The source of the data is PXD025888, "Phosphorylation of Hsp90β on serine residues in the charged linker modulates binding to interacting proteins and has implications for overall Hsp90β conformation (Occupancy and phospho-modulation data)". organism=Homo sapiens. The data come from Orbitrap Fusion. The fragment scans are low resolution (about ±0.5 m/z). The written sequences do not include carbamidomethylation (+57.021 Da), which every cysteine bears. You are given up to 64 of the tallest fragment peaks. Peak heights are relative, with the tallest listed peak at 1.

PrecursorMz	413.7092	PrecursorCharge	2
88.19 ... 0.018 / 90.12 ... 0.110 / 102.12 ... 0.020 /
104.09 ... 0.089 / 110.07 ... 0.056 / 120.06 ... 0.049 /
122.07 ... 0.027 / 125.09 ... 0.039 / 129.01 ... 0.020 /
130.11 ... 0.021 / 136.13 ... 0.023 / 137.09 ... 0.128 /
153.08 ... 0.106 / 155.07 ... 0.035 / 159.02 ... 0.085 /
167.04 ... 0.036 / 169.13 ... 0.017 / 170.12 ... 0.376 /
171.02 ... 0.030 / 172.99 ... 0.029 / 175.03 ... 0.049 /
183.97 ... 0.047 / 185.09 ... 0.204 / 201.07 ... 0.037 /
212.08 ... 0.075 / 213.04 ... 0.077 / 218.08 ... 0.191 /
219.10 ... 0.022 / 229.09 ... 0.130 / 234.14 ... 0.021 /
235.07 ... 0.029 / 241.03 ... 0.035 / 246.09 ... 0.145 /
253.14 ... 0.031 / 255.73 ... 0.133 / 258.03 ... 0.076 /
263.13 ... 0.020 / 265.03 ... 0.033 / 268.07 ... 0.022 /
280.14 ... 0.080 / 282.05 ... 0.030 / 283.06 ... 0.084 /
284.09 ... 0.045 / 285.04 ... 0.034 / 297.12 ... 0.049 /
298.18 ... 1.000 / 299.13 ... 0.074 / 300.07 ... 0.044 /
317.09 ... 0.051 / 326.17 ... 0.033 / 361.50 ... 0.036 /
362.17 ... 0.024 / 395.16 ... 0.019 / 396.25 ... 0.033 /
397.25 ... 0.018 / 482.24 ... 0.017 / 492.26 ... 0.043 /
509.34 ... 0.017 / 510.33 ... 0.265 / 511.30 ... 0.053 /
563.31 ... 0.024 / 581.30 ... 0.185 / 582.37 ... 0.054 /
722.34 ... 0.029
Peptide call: NMAPDLR(+10.01) (0.98)
Calculated mass: 825.4042 Da
Mass error: -0.5 ppm
From protein: Alpha-adducin (ADD1, P35611)
Neutral mass: 825.404 Da
Residues the ladder does not order: N1-M2, P4-D5
Ions assigned: 104.09 = immonium M, 185.09 = y1, 218.08 = a2, 229.09 = b2-NH3, 246.09 = b2, 255.73 = y4^2, 280.14 = y2-H2O, 298.18 = y2, 317.09 = b3, 395.16 = y3-H2O, 492.26 = y4-H2O, 510.33 = y4, 563.31 = y5-H2O, 581.30 = y5, 582.37 = y5+i